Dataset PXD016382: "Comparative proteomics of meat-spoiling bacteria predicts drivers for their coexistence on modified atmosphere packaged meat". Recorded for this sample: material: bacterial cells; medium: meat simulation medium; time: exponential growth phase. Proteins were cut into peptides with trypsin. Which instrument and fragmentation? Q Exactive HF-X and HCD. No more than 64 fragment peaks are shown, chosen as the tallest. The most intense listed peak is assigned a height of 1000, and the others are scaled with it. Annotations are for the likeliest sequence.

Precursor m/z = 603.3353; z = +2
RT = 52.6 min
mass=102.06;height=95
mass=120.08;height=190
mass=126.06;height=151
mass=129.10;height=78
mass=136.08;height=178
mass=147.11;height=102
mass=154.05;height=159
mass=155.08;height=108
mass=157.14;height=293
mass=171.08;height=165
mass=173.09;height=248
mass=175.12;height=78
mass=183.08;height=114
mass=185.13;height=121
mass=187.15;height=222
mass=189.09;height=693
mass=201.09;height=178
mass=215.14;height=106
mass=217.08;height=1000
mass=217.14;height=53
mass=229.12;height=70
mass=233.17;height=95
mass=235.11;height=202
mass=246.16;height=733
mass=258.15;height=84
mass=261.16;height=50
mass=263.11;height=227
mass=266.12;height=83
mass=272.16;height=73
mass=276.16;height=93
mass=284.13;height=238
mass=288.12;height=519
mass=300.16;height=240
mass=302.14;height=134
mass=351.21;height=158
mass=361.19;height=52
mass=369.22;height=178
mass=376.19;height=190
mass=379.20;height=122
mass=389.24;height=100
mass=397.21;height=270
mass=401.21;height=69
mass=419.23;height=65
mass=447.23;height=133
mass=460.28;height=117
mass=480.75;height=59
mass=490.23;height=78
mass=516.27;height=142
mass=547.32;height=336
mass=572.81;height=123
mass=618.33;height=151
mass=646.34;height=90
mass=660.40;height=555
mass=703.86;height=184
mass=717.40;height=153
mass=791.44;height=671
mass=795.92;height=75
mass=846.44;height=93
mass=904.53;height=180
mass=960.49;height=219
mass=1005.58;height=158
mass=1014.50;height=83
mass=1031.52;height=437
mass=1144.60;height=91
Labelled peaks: 102.06 -> a1 | 129.10 -> y1-H2O | 147.11 -> y1 | 173.09 -> a2 | 183.08 -> b2-H2O | 201.09 -> b2 | 258.15 -> y2-H2O | 272.16 -> int LSA | 276.16 -> y2 | 284.13 -> b3-H2O | 302.14 -> b3 | 389.24 -> y3 | 397.21 -> b4-H2O | 460.28 -> y4 | 547.32 -> y5 | 660.40 -> y6 | 791.44 -> y7 | 904.53 -> y8 | 1005.58 -> y9
First choice: EATLMLSALEK (secure)
Modified residues: none
Calculated mass: 1204.6373 Da
Error: +15.5 ppm
Backbone bonds with an ion: 9 of 10
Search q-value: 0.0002
Observed mass: 1204.656 Da
Stretches of unproven order: E1-A2
Probably co-isolated: SEAIDFIANEVKEDAR, charge 3, m/z 602.97; its peaks: 175.12 -> y1 | 217.08 -> b2 | 246.16 -> y2 | 288.12 -> b3 | 361.19 -> y3 | 401.21 -> b4 | 490.23 -> y4 | 618.33 -> y5 | 717.40 -> y6 | 846.44 -> y7 | 960.49 -> y8 | 1031.52 -> y9 | 1144.60 -> y10